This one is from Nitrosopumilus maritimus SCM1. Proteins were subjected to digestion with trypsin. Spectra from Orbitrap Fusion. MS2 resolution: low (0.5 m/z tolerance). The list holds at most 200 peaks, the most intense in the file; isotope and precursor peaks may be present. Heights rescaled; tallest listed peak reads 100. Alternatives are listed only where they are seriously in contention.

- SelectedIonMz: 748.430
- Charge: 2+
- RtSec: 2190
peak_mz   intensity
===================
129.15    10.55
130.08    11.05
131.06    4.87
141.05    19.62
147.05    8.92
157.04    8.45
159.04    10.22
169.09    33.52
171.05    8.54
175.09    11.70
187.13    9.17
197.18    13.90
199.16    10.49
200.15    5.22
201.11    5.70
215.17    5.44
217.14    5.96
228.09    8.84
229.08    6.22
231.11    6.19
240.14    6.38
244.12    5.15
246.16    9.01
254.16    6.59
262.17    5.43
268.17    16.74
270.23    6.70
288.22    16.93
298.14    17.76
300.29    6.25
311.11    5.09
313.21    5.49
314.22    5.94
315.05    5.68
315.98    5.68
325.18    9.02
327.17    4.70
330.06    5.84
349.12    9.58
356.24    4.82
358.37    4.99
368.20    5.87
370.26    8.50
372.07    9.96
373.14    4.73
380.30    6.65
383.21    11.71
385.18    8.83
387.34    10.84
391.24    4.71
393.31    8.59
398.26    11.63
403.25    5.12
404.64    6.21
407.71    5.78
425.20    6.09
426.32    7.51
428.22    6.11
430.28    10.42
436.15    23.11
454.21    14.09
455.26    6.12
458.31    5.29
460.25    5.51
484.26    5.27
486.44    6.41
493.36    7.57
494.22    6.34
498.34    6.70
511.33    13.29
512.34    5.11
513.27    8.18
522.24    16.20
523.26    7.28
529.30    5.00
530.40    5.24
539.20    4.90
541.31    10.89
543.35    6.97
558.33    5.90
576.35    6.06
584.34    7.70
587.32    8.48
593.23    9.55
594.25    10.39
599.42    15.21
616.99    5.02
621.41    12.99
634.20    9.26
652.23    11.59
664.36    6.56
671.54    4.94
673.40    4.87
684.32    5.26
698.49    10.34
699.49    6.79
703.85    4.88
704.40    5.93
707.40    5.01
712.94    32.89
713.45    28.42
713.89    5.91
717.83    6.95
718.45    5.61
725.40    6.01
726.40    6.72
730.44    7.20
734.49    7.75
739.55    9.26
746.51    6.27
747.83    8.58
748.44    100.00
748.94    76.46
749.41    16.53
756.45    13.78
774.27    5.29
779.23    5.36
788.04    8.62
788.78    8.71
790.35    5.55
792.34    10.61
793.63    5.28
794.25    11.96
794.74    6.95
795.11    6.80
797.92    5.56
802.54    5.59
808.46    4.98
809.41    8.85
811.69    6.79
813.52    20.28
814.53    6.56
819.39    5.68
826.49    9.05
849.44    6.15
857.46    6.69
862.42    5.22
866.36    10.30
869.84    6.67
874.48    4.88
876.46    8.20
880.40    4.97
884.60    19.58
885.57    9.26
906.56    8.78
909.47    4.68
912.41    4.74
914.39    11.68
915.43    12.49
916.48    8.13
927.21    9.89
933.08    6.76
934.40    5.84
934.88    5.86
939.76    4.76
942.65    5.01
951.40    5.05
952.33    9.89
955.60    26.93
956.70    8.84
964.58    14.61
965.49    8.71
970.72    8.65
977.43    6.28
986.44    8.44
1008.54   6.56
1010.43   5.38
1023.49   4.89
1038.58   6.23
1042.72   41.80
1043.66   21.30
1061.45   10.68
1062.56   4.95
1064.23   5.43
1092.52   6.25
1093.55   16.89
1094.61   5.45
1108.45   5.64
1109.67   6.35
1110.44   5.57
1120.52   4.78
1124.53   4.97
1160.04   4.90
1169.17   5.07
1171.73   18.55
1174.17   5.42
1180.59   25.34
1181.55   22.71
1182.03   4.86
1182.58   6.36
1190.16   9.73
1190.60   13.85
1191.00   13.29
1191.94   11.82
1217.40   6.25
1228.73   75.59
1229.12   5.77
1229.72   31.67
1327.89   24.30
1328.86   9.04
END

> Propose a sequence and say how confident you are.
APVGESAADVIVVLR - firm, 99%

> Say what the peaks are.
a2 = 141.05, b2 = 169.09, y1 = 175.09, a3 = 240.14, b3 = 268.17, y2-H2O = 270.23, y2 = 288.22, b4 = 325.18, y3-NH3 = 370.26, y3 = 387.34, b5-H2O = 436.15, b5 = 454.21, y4 = 486.44, a6 = 513.27, b6 = 541.31, y5 = 599.42, y6 = 698.49, y14 2+ = 712.94, precursor-H2O 2+ = 739.55, y7 = 813.52, y7 iso1 = 814.53, y8 = 884.60, y8 iso1 = 885.57, y9 = 955.60, y9 iso1 = 956.70, y10 = 1042.72, y10 iso1 = 1043.66, b12 = 1109.67, y11 = 1171.73, y12 = 1228.73, y13 = 1327.89, y13 iso1 = 1328.86

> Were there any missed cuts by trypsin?
It has none.

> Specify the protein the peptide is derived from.
Isopropylmalate/isohomocitrate dehydrogenase (Nmar_1069, A9A4I7), residues 71 to 85.

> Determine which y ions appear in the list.
y1, y2, y3, y4, y5, y6, y7, y8, y9, y10, y11, y12, y13 and y14.